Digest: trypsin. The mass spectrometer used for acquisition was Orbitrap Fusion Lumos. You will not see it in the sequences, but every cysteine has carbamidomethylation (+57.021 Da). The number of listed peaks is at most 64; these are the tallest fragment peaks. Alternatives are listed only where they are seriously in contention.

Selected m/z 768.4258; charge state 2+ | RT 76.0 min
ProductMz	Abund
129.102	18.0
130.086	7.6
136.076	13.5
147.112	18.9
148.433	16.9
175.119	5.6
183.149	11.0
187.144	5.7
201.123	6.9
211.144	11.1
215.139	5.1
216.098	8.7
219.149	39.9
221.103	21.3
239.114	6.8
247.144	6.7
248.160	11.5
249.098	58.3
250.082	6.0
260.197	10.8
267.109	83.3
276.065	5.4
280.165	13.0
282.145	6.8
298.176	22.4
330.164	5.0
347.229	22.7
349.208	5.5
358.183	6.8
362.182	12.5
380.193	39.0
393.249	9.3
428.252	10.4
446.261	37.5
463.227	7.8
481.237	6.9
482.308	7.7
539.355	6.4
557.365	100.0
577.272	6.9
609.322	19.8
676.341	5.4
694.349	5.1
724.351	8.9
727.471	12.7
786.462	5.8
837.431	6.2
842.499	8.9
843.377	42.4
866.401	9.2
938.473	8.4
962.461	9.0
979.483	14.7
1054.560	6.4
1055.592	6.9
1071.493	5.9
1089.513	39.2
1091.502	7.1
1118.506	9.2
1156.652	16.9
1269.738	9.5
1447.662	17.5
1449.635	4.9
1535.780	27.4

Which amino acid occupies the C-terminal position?
K, that is, lysine.

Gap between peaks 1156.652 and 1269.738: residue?
The interval measures 113.086 and matches leucine or isoleucine (L/I), residue mass 113.084.

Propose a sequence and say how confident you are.
EHITNVDGIPLSLK
ID confidence: firm, 99%

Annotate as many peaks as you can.
- 147.112: y1
- 260.197: y2
- 347.229: y3
- 557.365: y5
- 727.471: y7
- 842.499: y8
- 1156.652: y11
- 1269.738: y12
- 267.109: b2
- 380.193: b3
- 481.237: b4
- 694.349: b6
- 866.401: b8
- 979.483: b9
- 129.102: y1-H2O
- 130.086: y1-NH3
- 539.355: y5-H2O
- 249.098: b2-H2O
- 362.182: b3-H2O
- 463.227: b4-H2O
- 577.272: b5-H2O
- 676.341: b6-H2O
- 962.461: b9-NH3
- 239.114: a2
- 183.149: internal IP-CO
- 187.144: internal IT-CO
- 201.123: internal LS
- 211.144: internal IP
- 215.139: internal IT
- 216.098: internal TN
- 280.165: internal PLS-H2O
- 298.176: internal PLS
- 428.252: internal ITNV

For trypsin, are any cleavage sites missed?
No, none.

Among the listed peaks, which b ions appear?
b2, b3, b4, b6, b8 and b9.

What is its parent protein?
Uncharacterized protein (g.10496, A0A1B6FNT3, Cuerna arida), residues 521 to 534.

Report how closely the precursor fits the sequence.
The mass error is +1.0 ppm, as the calculated m/z is 768.4250.